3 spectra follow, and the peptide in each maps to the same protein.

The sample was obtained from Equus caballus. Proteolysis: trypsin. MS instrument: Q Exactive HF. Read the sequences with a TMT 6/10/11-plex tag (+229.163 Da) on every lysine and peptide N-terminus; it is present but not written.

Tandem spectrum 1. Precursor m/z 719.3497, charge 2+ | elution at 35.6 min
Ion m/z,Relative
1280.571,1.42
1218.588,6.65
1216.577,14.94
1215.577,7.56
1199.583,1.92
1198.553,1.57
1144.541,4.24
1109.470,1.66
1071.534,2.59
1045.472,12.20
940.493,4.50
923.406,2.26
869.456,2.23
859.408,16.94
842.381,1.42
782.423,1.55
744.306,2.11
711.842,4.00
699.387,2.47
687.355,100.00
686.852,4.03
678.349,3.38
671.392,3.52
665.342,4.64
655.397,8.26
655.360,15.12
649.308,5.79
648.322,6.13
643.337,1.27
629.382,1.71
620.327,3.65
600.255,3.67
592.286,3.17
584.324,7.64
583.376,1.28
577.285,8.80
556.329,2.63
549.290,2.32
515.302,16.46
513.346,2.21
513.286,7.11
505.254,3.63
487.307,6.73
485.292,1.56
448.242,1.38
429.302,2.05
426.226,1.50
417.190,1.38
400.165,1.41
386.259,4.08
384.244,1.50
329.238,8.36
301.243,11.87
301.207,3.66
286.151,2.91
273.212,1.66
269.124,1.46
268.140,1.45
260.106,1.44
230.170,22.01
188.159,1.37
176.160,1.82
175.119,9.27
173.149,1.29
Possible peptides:
- VGEPSM(ox)SAMQR, probability 99%
Fragment ions:
175.119: y1+
505.254: y4+
592.286: y5+
923.406: y8+
1109.470: y10+
329.238: b1+
386.259: b2+
515.302: b3+
699.387: b5+
286.151: y2-NH3+
417.190: y3-NH3+
859.408: y8-CH4SO+
1045.472: y10-CH4SO+
782.423: b6-CH4SO+
869.456: b7-CH4SO+
940.493: b8-CH4SO+
1071.534: b9-CH4SO+
1199.583: b10-CH4SO+
301.243: a1+
487.307: a3+
671.392: a5+
687.355: precursor-CH4SO++
230.170: tag ion

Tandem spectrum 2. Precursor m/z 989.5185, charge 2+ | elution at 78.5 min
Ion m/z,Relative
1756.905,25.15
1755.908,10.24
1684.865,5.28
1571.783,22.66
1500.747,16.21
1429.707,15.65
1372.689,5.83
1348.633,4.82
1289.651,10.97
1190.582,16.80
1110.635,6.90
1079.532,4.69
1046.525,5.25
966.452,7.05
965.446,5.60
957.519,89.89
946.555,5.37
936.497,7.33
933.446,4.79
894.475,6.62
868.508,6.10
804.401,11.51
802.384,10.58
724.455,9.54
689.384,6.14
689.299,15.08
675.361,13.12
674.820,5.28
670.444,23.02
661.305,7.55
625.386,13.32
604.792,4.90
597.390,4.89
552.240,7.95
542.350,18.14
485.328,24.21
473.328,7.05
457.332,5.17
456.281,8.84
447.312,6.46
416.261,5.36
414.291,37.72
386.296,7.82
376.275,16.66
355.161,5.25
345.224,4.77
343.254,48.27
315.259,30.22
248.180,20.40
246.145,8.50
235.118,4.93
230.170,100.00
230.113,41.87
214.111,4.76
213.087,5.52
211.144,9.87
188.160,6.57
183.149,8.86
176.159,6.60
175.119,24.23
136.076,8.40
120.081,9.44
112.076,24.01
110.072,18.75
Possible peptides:
- LAAGM(ox)VGSLEEQMAGLR, probability 99%
Fragment ions:
175.119: y1+
345.224: y3+
416.261: y4+
675.361: y6+
804.401: y7+
933.446: y8+
1046.525: y9+
1190.582: y11+
1289.651: y12+
343.254: b1+
414.291: b2+
485.328: b3+
542.350: b4+
689.384: b5+
1372.689: y13-CH4SO+
1429.707: y14-CH4SO+
1500.747: y15-CH4SO+
1571.783: y16-CH4SO+
625.386: b5-CH4SO+
724.455: b6-CH4SO+
868.508: b8-CH4SO+
1110.635: b10-CH4SO+
315.259: a1+
386.296: a2+
457.332: a3+
957.519: precursor-CH4SO++
230.170: tag ion

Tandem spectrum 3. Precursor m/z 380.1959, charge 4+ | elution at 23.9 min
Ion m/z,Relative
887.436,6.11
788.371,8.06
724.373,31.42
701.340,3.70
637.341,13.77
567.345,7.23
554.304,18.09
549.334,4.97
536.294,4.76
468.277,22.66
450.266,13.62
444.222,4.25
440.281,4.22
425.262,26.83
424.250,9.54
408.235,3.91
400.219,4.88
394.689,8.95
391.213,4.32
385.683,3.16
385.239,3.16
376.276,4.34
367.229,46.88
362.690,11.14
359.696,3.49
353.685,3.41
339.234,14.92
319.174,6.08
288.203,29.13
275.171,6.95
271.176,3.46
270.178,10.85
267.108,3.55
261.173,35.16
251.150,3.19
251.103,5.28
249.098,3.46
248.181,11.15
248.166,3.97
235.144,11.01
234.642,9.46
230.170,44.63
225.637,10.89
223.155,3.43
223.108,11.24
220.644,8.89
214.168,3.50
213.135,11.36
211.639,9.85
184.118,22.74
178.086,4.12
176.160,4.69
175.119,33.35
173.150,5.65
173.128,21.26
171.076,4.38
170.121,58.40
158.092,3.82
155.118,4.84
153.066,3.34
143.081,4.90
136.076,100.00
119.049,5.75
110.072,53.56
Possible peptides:
- HTVYSM(ox)EHIR, probability 99%
Fragment ions:
175.119: y1+
288.203: y2+
425.262: y3+
213.135: y3++
554.304: y4+
701.340: y5+
788.371: y6+
394.689: y6++
367.229: b1+
184.118: b1++
468.277: b2+
234.642: b2++
567.345: b3+
158.092: y1-NH3+
271.176: y2-NH3+
408.235: y3-NH3+
536.294: y4-H2O+
637.341: y5-CH4SO+
724.373: y6-CH4SO+
362.690: y6-CH4SO++
385.683: y6-H2O++
887.436: y7-CH4SO+
450.266: b2-H2O+
225.637: b2-H2O++
549.334: b3-H2O+
275.171: b3-H2O++
400.219: b5-H2O++
339.234: a1+
440.281: a2+
223.108: internal YS-CO
223.155: internal HI-CO
249.098: internal EH-H2O
251.103: internal YS
251.150: internal HI
267.108: internal EH
110.072: Imm-H
136.076: Imm-Y
230.170: tag ion

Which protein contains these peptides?
Actinin alpha 3 (ACTN3, E7D103).

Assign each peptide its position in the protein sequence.
VGEPSMSAMQR (316-326), LAAGMVGSLEEQMAGLR (671-687), HTVYSMEHIR (720-729).

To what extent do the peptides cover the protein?
The sequence coverage is 38 of 902 residues, equal to 4%.